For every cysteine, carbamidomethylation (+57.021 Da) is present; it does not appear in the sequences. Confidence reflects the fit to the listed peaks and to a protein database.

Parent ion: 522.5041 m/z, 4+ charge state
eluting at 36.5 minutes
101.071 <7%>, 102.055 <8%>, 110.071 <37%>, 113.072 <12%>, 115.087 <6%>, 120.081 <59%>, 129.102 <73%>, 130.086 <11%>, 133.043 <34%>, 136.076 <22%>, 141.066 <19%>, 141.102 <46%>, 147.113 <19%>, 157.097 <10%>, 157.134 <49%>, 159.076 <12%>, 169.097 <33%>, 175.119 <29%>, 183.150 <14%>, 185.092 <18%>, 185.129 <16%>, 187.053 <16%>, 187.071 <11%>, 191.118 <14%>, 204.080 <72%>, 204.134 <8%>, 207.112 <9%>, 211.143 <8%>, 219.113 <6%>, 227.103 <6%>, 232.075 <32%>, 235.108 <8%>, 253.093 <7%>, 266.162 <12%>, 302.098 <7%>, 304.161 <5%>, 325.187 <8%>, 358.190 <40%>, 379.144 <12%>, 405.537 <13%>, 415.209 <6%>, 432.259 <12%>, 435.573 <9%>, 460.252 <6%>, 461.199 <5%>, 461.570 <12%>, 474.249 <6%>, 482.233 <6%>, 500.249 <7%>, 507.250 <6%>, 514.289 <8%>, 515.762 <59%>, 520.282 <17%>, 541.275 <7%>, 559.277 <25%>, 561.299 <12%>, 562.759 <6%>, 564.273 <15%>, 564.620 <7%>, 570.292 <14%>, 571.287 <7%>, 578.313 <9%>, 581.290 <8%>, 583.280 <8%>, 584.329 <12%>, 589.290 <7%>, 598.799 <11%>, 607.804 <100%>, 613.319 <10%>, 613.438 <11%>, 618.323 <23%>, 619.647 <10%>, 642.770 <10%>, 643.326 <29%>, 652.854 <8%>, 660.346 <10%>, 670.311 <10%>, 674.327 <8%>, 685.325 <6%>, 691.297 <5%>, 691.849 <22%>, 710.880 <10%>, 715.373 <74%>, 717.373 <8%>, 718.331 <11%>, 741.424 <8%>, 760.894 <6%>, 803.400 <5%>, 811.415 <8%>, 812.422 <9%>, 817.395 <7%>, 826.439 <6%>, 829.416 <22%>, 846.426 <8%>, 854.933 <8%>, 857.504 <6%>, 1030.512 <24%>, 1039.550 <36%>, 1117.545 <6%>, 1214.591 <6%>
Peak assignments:
* 715.37 = y6
* 204.08 = a2
* 120.08 = imm. F
* 358.19 = y6^2+
* 110.07 = imm. H
* 1039.55 = y9
* 133.04 = a1
* 232.08 = b2
* 175.12 = y1
* 618.32 = y5
* 829.42 = y7
* 520.28 = y9^2+
* 570.29 = y15^3+
* 379.14 = b3
* 561.30 = y4
* 584.33 = y10^2+
* 432.26 = y3
* 435.57 = y11^3+
* 102.06 = imm. E
* 652.85 = y11^2+
* 846.43 = y15-NH3^2+
* 325.19 = int. PIN
* 811.42 = y14^2+
* 854.93 = y15^2+
* 541.28 = y14^3+
* 482.23 = int. TDHK
* 415.21 = y7^2+
* 760.89 = y13^2+
* 304.16 = y2
Candidate: CAFSTTDHKPINPGEKER
Assignment confidence: 99%
Precursor mass error: -1.4 ppm; Explained intensity: 37%; Bond coverage: 14 of 17; From protein: PPM-type phosphatase domain-containing protein (DPMN_093680, A0A9D4L4B5); Residues: 162-179; Residues whose order the peaks leave open: C1-A2, T6-D7, P10-I11

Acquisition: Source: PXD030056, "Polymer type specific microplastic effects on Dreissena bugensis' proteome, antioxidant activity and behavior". This one is from Dreissena rostriformis bugensis. The proteins were cleaved with trypsin. Instrument for these spectra: Q Exactive HF-X.